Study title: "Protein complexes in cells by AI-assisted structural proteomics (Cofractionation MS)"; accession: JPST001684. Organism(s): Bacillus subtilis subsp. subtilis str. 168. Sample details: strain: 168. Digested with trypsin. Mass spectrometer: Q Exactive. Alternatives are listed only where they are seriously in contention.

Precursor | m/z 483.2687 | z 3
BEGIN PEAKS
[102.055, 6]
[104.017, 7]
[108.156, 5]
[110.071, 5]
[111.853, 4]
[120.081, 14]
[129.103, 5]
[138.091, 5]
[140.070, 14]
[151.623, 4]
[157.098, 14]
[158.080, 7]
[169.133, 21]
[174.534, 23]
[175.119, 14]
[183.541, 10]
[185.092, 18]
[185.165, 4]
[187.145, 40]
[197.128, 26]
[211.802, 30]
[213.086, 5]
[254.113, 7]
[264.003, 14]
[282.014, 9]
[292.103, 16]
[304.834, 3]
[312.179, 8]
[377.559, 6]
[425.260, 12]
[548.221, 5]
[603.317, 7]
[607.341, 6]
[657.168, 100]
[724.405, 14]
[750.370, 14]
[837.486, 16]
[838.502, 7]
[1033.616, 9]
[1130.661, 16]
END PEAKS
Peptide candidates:
  ETSPPVIAEVIHR: 0.99
Mods: none
Calculated mass: 1446.7831 Da
Error: +0.8 ppm
Intensity explained: 20%
Backbone bonds with an ion: 7 of 12
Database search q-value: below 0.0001
Residues the ladder does not order: E1-S3, P5-V6, A8-V10
Annotation: 175.119 = y(1)+ | 312.179 = y(2)+ | 425.260 = y(3)+ | 724.405 = y(6)+ | 837.486 = y(7)+ | 1033.616 = y(9)+ | 1130.661 = y(10)+ | 377.559 = y(10)+++ | 213.086 = b(2)-H2O+ | 102.055 = a(1)+ | 110.071 = imm. H